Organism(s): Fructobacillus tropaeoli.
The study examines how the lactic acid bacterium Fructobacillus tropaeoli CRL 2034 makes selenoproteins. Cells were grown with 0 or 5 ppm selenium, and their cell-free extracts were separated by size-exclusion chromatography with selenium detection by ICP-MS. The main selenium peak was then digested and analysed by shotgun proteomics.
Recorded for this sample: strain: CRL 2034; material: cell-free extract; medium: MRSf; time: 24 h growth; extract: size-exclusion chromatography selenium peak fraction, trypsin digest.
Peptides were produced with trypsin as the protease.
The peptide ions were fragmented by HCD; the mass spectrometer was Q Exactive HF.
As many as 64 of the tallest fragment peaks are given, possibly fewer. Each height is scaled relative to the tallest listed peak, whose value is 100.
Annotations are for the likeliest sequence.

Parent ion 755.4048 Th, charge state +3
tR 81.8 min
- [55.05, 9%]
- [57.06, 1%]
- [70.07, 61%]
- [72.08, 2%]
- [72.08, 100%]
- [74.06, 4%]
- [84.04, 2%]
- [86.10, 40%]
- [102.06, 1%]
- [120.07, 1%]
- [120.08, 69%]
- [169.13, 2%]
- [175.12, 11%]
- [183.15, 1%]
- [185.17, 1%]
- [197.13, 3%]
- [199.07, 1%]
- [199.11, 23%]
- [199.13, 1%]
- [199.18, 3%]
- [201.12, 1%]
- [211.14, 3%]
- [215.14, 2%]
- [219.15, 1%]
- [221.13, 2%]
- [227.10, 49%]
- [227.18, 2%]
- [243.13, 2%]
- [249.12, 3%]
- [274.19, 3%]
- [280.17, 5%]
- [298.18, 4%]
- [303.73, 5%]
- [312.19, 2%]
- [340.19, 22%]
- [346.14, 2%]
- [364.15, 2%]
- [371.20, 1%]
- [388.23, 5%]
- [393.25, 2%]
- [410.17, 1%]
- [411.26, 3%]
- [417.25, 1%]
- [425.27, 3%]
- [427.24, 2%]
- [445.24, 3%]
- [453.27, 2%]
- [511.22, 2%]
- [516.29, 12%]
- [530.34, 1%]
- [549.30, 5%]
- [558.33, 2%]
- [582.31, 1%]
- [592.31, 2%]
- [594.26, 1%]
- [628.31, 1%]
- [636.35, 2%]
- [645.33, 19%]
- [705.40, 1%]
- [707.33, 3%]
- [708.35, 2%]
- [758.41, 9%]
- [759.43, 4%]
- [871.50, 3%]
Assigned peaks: y1+ 175.12, y2+ 274.19, y3+ 388.23, y4+ 516.29, y5+ 645.33, y6+ 758.41, y7+ 871.50, y9++ 549.30, b2+ 211.14, b4+ 411.26, b5+ 558.33, b6+ 705.40, y3-NH3+ 371.20, b4-H2O+ 393.25, a2+ 183.15, internal PV-CO 169.13, internal PV 197.13, internal PE-CO 199.11, internal LI-CO 199.18, internal VT 201.12, internal EL-CO 215.14, internal TF-CO 221.13, internal PE 227.10, internal LI 227.18, internal EL 243.13, internal TF 249.12, internal PVT-H2O 280.17, internal PVT 298.18, internal PEL 340.19, internal FDT-H2O 346.14, internal FDT 364.15, internal FFD 410.17, internal PVTF 445.24, internal PELI 453.27, internal TFFD 511.22, internal PELIE 582.31, internal PVTFF 592.31, P immonium 70.07, V immonium 72.08, T immonium 74.06, E-H2O immonium 84.04, L/I immonium 86.10, E immonium 102.06, F immonium 120.08
Plausible peptides:
#1 LPVTFFDTFVPELIEQNVR, probability 99%
Mods: none
Mass error: +1.6 ppm
Share of listed intensity explained: 92%
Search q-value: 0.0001
Precursor neutral mass: 2263.193 Da
Order not fixed by the main ion series: L1-P2, V3-T4, D7-V10, P11-E12